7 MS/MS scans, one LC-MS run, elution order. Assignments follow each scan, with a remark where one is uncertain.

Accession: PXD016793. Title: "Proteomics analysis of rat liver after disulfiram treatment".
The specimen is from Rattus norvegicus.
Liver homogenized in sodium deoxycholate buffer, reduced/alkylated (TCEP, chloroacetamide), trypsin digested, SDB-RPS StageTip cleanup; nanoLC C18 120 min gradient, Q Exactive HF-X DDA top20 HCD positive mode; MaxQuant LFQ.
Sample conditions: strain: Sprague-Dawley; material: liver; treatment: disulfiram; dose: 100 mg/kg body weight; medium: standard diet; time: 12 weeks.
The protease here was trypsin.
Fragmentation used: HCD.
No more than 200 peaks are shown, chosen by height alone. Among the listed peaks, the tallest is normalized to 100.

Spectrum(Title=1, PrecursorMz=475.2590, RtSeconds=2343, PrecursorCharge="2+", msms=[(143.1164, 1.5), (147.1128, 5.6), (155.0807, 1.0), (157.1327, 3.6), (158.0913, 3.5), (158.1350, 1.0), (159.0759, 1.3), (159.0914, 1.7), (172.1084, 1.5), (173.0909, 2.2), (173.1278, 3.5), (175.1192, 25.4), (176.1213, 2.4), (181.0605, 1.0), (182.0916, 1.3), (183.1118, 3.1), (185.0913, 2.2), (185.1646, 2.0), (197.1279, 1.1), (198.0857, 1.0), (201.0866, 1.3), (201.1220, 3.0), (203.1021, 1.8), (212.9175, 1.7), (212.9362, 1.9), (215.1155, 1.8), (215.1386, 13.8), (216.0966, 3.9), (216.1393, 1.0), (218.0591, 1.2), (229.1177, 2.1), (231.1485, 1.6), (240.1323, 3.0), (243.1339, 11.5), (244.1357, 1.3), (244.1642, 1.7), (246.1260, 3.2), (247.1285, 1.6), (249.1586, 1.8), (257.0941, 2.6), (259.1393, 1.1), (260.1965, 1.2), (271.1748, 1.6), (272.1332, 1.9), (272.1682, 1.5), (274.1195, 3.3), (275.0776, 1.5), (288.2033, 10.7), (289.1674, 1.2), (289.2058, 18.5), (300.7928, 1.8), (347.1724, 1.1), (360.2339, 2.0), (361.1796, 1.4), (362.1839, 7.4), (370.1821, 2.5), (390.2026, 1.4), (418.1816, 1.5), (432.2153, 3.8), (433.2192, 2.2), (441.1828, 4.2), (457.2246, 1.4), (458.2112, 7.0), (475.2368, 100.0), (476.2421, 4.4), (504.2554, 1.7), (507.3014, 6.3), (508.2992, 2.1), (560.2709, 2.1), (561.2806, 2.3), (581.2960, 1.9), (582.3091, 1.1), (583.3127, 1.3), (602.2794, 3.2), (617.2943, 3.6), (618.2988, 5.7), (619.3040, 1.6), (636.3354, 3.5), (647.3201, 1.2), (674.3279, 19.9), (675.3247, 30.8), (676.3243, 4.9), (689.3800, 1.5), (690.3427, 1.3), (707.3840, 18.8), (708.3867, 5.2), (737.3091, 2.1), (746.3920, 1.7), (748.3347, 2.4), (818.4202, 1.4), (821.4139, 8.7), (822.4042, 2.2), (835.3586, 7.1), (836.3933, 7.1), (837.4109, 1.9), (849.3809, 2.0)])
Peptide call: LEAEFGKR, favoured
Annotation: y1-NH3+ (158.0913); y1+ (175.1192); y1+ iso1 (176.1213); a2+ (215.1386); a2+ iso1 (216.1393); b2+ (243.1339); b2+ iso1 (244.1357); y3+ (360.2339); y4+ (507.3014); y5+ (636.3354); y6-H2O+ (689.3800); y6+ (707.3840); y6+ iso1 (708.3867); y7-H2O+ (818.4202)

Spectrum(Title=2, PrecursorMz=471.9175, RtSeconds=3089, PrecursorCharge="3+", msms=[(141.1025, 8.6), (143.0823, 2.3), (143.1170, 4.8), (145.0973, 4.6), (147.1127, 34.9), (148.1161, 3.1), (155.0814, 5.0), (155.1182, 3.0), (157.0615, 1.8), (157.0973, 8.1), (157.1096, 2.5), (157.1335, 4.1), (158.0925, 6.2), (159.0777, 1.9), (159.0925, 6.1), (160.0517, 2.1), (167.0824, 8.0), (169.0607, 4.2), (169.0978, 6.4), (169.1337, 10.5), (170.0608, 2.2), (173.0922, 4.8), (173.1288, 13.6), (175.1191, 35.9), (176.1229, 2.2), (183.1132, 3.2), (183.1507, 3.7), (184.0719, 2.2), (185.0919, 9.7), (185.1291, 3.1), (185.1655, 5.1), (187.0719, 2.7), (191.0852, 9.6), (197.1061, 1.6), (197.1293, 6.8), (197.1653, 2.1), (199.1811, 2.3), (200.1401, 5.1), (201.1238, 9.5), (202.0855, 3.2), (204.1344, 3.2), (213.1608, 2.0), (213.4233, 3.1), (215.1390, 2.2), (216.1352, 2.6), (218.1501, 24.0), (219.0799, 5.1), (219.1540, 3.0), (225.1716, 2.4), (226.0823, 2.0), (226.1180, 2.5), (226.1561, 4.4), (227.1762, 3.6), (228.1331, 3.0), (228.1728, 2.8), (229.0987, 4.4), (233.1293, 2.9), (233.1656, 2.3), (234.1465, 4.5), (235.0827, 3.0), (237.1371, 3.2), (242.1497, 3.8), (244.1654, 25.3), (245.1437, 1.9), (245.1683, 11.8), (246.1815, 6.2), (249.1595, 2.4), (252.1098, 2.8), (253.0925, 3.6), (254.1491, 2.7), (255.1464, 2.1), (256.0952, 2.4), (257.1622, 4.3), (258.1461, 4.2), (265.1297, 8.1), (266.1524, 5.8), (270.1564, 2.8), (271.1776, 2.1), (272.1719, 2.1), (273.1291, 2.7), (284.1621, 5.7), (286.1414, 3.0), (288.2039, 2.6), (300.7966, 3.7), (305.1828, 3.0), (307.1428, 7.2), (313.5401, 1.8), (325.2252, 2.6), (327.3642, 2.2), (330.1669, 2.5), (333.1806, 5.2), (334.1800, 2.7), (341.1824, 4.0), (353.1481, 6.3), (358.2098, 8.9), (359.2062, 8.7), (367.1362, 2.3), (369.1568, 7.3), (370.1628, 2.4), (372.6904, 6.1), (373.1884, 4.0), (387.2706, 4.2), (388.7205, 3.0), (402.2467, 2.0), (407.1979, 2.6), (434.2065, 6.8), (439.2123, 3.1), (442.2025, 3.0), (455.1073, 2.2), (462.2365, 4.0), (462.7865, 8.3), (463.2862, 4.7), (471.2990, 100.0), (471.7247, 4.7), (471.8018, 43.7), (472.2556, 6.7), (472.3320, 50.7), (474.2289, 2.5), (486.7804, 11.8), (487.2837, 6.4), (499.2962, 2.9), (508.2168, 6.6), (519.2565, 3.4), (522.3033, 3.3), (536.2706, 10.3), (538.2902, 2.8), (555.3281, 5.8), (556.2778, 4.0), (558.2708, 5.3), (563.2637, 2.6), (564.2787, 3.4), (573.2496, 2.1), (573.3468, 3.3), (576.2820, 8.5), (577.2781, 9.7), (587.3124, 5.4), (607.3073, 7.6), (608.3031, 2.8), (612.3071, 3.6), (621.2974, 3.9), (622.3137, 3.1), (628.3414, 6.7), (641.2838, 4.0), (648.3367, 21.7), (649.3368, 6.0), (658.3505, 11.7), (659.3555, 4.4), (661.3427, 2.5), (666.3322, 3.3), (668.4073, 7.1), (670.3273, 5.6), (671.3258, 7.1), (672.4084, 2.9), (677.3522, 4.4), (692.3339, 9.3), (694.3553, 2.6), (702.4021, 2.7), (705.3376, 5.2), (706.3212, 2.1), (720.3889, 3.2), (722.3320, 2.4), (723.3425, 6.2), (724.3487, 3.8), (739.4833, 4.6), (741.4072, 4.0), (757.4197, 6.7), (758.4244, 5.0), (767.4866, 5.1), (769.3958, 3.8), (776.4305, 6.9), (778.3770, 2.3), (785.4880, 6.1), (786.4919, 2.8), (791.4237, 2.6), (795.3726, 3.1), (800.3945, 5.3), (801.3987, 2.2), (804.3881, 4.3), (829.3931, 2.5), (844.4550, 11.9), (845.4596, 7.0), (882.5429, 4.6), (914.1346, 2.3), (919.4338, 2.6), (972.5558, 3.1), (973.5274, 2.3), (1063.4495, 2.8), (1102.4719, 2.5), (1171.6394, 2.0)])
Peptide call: EGSPAPVKPSVMSK, favoured
Annotation: y1+ (147.1127); y1+ iso1 (148.1161); a2+ (159.0777); b2-H2O+ (169.0607); b2+ (187.0719); y2-H2O+ (216.1352); y2+ (234.1465); b3-H2O+ (256.0952); b4-H2O+ (353.1481); y7++ (388.7205); y9++ (486.7804); y9++ iso1 (487.2837); y10++ (522.3033); y6+ (648.3367); y6+ iso1 (649.3368); y7+ (776.4305); y9+ (972.5558)

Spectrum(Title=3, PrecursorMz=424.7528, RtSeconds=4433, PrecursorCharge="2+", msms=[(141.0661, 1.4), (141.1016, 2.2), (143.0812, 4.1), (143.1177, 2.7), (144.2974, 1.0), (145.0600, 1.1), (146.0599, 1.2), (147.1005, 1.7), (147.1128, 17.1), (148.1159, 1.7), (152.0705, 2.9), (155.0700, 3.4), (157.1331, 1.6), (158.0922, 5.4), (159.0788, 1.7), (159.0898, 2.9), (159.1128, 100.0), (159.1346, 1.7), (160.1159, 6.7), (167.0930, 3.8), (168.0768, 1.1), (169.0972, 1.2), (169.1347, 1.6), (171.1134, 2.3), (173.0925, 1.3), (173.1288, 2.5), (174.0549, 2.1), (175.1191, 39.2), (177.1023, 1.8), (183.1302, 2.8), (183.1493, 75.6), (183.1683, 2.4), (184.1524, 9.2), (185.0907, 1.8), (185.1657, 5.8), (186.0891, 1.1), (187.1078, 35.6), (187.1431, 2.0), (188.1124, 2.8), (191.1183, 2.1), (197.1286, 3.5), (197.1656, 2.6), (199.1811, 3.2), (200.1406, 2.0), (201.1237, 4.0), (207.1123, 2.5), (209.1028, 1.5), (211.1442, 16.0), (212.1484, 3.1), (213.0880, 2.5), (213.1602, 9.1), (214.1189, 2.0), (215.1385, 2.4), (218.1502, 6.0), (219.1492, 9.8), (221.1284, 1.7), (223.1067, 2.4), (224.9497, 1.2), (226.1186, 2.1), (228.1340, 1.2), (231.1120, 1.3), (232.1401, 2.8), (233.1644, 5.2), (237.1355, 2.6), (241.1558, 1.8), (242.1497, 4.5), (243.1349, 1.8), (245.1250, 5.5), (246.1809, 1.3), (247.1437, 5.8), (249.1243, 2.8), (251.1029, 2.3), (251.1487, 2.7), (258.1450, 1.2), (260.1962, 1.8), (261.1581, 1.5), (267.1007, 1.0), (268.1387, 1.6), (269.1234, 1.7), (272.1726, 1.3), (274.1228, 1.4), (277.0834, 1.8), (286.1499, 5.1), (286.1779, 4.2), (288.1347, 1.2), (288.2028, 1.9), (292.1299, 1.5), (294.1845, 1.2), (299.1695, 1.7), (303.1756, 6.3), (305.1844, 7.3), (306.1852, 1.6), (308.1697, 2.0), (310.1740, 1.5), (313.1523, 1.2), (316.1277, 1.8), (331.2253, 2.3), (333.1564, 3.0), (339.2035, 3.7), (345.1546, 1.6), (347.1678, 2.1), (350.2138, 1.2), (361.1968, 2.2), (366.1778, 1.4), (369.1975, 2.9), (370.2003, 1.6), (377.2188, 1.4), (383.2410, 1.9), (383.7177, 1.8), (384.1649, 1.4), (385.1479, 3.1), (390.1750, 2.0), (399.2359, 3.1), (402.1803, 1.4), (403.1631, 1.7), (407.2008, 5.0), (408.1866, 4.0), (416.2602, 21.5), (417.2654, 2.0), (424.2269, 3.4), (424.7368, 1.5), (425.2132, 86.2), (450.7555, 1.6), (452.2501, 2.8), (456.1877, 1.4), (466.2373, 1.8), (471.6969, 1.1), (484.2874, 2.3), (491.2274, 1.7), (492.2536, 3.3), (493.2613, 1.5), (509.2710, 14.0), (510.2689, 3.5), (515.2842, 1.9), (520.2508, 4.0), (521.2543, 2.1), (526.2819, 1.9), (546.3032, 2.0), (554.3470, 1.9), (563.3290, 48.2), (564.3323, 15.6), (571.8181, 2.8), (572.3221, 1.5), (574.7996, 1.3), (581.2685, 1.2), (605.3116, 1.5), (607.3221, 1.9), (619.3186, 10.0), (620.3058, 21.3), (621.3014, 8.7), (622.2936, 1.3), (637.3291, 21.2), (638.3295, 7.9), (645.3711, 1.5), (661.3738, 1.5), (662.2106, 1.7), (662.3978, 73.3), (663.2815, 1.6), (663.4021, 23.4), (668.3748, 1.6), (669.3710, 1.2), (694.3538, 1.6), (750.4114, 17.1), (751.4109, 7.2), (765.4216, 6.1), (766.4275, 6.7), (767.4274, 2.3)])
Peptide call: SVVFLQR, favoured
Annotation: y1-NH3+ (158.0922); a2+ (159.1128); a2+ iso1 (160.1159); b2-H2O+ (169.0972); y1+ (175.1191); b2+ (187.1078); b2+ iso1 (188.1124); internal VF-CO (219.1492); internal FL-CO (233.1644); internal LQ (242.1497); internal VF (247.1437); internal FL (261.1581); y2-NH3+ (286.1499); b3+ (286.1779); y2+ (303.1756); y3-NH3+ (399.2359); y3+ (416.2602); y3+ iso1 (417.2654); y4-NH3+ (546.3032); y4+ (563.3290); y4+ iso1 (564.3323); y5-NH3+ (645.3711); y5+ (662.3978); y5+ iso1 (663.4021)

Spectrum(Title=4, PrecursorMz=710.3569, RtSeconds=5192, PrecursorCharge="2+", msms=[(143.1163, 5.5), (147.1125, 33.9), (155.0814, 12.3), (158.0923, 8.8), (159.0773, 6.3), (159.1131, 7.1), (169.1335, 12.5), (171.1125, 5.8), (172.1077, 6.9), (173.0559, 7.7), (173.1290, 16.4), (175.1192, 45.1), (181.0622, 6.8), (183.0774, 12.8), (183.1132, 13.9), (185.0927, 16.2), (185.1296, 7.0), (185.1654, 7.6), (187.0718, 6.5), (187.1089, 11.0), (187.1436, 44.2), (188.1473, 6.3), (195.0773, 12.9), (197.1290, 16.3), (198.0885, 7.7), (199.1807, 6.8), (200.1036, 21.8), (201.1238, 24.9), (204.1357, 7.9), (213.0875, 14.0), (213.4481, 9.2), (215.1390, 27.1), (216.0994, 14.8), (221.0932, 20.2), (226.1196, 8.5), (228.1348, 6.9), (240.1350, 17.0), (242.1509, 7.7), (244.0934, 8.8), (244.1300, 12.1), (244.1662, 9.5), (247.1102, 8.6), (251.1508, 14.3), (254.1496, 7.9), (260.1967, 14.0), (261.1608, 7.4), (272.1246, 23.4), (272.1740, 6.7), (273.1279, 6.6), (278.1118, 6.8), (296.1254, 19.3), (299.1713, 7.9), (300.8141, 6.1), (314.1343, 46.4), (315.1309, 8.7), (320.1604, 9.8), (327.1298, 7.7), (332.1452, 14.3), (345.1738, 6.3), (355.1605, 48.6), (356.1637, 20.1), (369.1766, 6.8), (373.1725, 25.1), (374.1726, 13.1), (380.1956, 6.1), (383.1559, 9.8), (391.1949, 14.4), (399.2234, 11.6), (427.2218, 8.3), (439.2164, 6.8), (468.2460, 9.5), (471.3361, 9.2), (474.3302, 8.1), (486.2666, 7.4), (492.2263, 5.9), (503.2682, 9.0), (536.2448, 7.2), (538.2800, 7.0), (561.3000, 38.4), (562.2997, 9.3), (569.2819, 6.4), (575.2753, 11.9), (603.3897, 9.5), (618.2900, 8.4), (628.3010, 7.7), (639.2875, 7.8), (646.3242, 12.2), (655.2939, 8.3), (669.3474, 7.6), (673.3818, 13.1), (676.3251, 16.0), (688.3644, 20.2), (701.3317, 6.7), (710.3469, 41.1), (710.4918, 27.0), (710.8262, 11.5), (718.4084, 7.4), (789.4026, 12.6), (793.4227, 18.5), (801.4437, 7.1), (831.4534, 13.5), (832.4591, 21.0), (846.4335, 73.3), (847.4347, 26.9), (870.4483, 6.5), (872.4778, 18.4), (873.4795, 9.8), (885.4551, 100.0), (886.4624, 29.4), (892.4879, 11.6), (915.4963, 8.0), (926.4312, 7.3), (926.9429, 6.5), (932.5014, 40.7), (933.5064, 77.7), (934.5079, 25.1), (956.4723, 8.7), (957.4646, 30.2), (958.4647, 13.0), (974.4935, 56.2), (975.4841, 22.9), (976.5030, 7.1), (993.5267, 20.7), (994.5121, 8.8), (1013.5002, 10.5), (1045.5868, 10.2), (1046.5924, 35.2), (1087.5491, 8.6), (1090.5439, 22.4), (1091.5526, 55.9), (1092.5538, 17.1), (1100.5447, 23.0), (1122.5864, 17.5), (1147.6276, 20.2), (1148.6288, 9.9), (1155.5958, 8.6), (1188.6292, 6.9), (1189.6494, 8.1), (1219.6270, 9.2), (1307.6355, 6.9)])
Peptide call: ETTIQGLDGLSER isolated at M+1, probable
Annotation: y1-NH3+ (158.0923); y1+ (175.1192); b2-H2O+ (213.0875); internal IQG (299.1713); b3-H2O+ (314.1343); b3+ (332.1452); y3+ (391.1949); internal LDGL (399.2234); b4-H2O+ (427.2218); y4-H2O+ (486.2666); y5+ (561.3000); y5+ iso1 (562.2997); y6+ (676.3251); y7+ (789.4026); y8+ (846.4335); y8+ iso1 (847.4347); y9-H2O+ (956.4723); y9-NH3+ (957.4646); y9-NH3+ iso1 (958.4647); y9+ (974.4935); y11+ (1188.6292)
Probable second peptide in the scan: GDVTITNDGATILK [z=2] - y1+ (147.1125); b2+ (173.0559); y2+ (260.1967); b3+ (272.1246); b4+ (373.1725); y4+ (474.3302); y8+ (831.4534); y9+ (932.5014); y10+ (1045.5868)

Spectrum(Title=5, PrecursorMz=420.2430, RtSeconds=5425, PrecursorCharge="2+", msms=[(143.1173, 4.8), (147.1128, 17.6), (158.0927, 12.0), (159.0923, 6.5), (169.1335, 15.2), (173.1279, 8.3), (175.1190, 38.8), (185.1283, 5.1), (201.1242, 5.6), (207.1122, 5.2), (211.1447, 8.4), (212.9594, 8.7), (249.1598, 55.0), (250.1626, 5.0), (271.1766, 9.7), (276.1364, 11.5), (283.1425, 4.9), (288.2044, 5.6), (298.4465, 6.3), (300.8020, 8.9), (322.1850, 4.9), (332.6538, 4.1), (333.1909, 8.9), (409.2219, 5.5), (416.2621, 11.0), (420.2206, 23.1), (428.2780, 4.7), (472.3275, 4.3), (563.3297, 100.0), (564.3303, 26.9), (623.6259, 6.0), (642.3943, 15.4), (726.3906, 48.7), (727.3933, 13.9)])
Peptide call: unknown

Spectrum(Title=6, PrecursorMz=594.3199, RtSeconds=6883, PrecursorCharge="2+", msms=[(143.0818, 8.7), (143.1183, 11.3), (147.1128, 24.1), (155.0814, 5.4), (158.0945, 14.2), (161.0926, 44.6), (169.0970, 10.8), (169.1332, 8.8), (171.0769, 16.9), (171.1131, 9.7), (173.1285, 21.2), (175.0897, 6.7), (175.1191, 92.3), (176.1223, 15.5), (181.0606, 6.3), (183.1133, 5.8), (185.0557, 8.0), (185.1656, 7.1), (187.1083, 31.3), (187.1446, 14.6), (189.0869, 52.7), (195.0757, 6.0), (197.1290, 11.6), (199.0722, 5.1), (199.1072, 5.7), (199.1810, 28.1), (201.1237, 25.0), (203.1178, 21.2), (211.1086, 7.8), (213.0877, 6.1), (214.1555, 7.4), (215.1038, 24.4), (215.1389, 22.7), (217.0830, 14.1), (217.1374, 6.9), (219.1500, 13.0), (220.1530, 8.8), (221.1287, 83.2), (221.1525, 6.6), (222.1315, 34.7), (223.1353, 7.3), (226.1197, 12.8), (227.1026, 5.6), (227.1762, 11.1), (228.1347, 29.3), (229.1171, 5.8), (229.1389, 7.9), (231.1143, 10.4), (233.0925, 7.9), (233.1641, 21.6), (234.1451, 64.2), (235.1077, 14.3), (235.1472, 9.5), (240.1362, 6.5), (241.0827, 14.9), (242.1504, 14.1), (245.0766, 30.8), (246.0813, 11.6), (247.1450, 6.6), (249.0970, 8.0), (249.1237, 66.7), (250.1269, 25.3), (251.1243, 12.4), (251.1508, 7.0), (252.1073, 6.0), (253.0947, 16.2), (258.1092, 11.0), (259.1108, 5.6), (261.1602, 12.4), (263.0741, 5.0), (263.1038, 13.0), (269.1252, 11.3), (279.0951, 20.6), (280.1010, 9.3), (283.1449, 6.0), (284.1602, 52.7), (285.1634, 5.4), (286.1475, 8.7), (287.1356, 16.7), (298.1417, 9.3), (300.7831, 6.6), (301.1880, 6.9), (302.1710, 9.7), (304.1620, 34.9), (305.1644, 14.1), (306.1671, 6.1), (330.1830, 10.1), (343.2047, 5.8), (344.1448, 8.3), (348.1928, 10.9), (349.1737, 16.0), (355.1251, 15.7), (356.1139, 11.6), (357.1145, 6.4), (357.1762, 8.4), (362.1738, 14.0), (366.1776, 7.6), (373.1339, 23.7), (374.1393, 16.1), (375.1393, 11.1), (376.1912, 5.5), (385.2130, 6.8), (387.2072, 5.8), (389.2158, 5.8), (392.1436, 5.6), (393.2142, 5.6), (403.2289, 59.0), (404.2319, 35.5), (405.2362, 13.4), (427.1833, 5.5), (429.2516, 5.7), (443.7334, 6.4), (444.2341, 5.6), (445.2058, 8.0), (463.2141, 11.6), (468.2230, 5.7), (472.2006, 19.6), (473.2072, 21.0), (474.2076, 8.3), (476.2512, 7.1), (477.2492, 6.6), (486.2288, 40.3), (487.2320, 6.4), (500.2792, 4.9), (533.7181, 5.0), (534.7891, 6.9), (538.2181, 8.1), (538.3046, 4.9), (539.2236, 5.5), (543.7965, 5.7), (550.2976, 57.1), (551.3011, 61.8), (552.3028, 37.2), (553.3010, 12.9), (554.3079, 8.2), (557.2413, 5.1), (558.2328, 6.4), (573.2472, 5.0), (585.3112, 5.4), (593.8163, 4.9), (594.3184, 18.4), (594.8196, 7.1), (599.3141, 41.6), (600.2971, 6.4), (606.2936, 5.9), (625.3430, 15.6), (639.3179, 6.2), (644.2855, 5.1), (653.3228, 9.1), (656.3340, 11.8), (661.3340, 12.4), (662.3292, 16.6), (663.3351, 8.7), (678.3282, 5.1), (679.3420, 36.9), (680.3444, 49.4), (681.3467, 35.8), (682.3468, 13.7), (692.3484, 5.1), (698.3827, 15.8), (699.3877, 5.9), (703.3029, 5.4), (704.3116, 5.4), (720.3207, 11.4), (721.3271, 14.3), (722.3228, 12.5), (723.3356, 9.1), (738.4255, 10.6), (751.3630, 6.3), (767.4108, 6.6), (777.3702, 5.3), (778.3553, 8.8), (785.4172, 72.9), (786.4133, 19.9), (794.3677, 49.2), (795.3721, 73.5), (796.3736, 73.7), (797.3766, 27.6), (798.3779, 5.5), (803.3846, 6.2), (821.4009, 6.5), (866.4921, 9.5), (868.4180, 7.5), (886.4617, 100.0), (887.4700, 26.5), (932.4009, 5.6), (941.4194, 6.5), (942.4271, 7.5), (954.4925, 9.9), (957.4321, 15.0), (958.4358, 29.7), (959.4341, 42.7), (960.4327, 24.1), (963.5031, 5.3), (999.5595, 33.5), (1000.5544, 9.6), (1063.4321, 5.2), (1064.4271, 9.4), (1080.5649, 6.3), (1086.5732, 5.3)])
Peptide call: no reliable match

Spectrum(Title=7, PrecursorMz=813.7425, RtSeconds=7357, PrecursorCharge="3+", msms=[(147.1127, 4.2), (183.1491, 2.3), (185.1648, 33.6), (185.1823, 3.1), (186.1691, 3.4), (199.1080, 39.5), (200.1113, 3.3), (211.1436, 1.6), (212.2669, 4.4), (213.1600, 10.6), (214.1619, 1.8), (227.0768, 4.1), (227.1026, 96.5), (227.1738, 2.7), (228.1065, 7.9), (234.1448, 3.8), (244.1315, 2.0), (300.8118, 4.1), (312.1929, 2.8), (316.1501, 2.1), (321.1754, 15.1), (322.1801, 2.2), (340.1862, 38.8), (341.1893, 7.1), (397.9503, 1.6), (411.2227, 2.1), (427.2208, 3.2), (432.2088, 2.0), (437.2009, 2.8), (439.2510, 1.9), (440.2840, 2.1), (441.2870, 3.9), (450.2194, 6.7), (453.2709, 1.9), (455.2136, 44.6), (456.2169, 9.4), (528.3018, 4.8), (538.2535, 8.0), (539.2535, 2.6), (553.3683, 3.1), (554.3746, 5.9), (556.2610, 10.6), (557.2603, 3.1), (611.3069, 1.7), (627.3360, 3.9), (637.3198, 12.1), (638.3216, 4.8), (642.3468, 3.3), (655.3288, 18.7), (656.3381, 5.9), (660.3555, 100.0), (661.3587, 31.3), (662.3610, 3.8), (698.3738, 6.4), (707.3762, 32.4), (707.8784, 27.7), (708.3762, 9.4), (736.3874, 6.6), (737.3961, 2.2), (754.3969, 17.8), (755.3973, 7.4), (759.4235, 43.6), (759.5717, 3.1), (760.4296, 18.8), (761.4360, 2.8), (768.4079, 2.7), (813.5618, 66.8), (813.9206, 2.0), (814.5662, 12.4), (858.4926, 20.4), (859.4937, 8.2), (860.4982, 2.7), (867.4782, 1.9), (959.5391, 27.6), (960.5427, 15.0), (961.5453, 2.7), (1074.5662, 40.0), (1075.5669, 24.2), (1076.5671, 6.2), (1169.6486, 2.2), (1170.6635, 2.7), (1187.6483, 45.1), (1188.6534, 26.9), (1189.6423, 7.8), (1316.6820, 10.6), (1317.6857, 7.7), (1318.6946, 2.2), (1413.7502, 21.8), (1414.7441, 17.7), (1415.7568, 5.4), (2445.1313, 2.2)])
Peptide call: not identified
Part of the spectrum fits: LVPELDTVVPLESSK [z=2] - y1+ (147.1127); b2+ (213.1600); y2+ (234.1448); y3+ (321.1754); y4+ (450.2194); y6+ (660.3555); y7+ (759.4235); y8+ (858.4926); b8+ (867.4782); y9+ (959.5391); y10+ (1074.5662); y11+ (1187.6483); y13+ (1413.7502)